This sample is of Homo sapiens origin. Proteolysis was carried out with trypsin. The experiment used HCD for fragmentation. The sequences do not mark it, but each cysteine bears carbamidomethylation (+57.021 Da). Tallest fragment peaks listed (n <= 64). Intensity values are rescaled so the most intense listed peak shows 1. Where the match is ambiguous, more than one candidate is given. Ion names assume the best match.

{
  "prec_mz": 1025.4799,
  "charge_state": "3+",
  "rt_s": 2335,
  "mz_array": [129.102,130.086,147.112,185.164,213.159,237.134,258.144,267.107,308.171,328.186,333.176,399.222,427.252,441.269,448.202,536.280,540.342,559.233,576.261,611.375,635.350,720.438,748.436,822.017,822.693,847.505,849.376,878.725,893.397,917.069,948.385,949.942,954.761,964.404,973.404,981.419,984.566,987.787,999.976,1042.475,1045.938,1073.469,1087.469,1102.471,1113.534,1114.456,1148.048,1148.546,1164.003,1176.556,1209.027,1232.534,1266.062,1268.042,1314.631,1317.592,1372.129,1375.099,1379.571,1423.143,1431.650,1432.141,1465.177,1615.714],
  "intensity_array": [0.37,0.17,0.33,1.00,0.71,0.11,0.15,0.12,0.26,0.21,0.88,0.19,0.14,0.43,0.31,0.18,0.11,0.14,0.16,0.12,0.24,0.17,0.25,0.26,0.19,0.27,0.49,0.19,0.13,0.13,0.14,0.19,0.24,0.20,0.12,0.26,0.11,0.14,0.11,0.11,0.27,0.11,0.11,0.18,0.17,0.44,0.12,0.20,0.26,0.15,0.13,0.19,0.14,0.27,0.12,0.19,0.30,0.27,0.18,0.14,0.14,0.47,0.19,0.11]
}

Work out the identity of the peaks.
147.112	y1+ +K
333.176	y3+ +GE
448.202	y4+ +D
576.261	y5+ +Q
849.376	y7+ +CL
964.404	y8+ +D
1176.556	y10+ +VL
981.419	y16++
1045.938	y17++ +E
1114.456	y18++ +H
1164.003	y19++ +V
1232.534	y20++ +H
1268.042	y21++ +A
1317.592	y22++ +V
1375.099	y23++ +D
917.069	y23+++
1431.650	y24++ +L
954.761	y24+++
987.787	y25+++ +V
213.159	b2+ +LV
441.269	b4+ +LD
540.342	b5+ +V
611.375	b6+ +A
748.436	b7+ +H
847.505	b8+ +V
984.566	b9+ +H
949.942	b16++
1113.534	b19++ +VLD
129.102	y1-H2O+
130.086	y1-NH3+
258.144	y2-H2O+
559.233	y5-NH3+
1423.143	y24-NH3++
185.164	a2+
720.438	a7+
237.134	internal-HV
267.107	internal-HE
308.171	internal-VAH
328.186	internal-VLD
399.222	internal-LDVA
427.252	internal-VLDV

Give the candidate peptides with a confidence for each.
LVLDVAHVHEHCCRGDVLDCLQDGEK, secure, 99%